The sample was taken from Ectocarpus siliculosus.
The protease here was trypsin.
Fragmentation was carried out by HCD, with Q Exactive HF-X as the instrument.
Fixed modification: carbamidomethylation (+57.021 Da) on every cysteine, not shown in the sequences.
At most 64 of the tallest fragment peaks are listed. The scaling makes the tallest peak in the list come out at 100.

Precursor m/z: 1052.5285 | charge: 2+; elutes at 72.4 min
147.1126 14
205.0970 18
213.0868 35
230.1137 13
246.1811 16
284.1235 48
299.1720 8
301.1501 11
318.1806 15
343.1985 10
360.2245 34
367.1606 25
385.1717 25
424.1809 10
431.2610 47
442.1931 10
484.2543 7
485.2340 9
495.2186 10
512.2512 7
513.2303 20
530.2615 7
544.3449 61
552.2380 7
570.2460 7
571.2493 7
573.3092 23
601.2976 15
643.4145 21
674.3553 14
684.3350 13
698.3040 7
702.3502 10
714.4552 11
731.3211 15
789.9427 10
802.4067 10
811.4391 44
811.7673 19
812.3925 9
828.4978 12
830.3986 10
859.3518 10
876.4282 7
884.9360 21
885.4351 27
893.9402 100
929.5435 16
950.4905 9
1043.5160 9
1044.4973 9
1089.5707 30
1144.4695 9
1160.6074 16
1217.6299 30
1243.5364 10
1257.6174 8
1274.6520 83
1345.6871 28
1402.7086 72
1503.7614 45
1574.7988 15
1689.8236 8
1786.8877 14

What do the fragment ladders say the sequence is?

The uncharged mass of the precursor at m/z 1052.5285 (2+) is 2103.042 Da.

In the y series, reading runs from the C-terminus and begins at water plus a proton (19.018):
y1 147.1126: +128.0948 = K
y2 246.1811: +99.0685 = V
y3 360.2245: +114.0434 = N
y4 431.2610: +71.0365 = A
y5 544.3449: +113.0839 = L/I
y6 643.4145: +99.0696 = V
y7 714.4552: +71.0407 = A
y8 828.4978: +114.0426 = N
y9 929.5435: +101.0457 = T
y10 1089.5707: +160.0272 = C(+57.02)
y11 1160.6074: +71.0367 = A
y12 1217.6299: +57.0225 = G
y13 1274.6520: +57.0221 = G
y14 1345.6871: +71.0351 = A
y15 1402.7086: +57.0215 = G
y16 1503.7614: +101.0528 = T
y17 1574.7988: +71.0374 = A
y18 1689.8236: +115.0248 = D
y19 1786.8877: +97.0641 = P
Step from the last y ion to MH+: 317.16 = residues not identified by this step

b series read N-terminus first; origin at a proton (1.007):
b2 205.0970: +204.0897 = perhaps F + G (order unknown)
b3 318.1806: +113.0836 = L/I
b5 530.2615: +212.0809 = perhaps D + P (order unknown)
b6 601.2976: +71.0361 = A
b7 702.3502: +101.0526 = T
b ion 830.3986: +128.0484 = perhaps Q, or A + G (order unknown)

These steps get as far as <gap 204.0897>LPDATGAGGACTNAVLANVK, leaving the gaps open. Leu and Ile weigh the same, so both are written L.

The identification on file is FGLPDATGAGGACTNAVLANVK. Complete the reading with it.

FG accounts for the 204.0897 gap (calc. 204.090).
Peptide mass: 2103.042 Da (calculated).

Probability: 0.99
Explained peaks: y1 147.1126, b2 205.0970, internal-PD 213.0868, internal-ATG 230.1137, y2 246.1811, internal-PDA 284.1235, internal-LAN 299.1720, internal-ATGA 301.1501, b3 318.1806, y3-NH3 343.1985, y3 360.2245, internal-PDAT 385.1717, y4 431.2610, internal-PDATG 442.1931, b5-H2O 512.2512, internal-PDATGA 513.2303, b5 530.2615, y5 544.3449, b6 601.2976, y6 643.4145, a7 674.3553, b7-H2O 684.3350, b7 702.3502, y7 714.4552, a9 802.4067, b9-H2O 812.3925, y8 828.4978, b9 830.3986, y19-H2O 2+ 884.9360, y19-NH3 2+ 885.4351, y19 2+ 893.9402, y9 929.5435, y20 2+ 950.4905, parent-H2O 2+ 1043.5160, y10 1089.5707, y11 1160.6074, y12 1217.6299, y13-NH3 1257.6174, y13 1274.6520, y14 1345.6871, y15 1402.7086, y16 1503.7614, y17 1574.7988, y18 1689.8236, y19 1786.8877